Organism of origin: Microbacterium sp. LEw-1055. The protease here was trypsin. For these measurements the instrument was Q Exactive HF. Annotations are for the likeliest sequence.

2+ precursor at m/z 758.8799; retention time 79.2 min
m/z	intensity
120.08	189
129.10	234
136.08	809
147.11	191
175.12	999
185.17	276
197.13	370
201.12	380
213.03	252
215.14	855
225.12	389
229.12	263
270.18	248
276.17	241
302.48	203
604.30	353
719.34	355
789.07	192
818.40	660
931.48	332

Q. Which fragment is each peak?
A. 175.12 -> y1, 201.12 -> int. LD-CO, 215.14 -> a2, 225.12 -> b2-H2O, 229.12 -> int. LD, 276.17 -> y2, 604.30 -> y5, 719.34 -> y6, 818.40 -> y7, 931.48 -> y8

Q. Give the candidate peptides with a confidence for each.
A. ELDLDLVDAQETR
Assignment confidence: very strong, 99%

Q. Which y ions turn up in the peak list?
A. y1, y2, y5, y6, y7 and y8.

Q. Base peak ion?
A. At m/z 175.12: y1, corresponding to the last residue (R), charge 1+.

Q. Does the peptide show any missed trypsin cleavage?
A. No.

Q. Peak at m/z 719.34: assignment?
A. The peak at m/z 719.34 is assigned to y6, which represents the last 6 residues (DAQETR), charge 1+.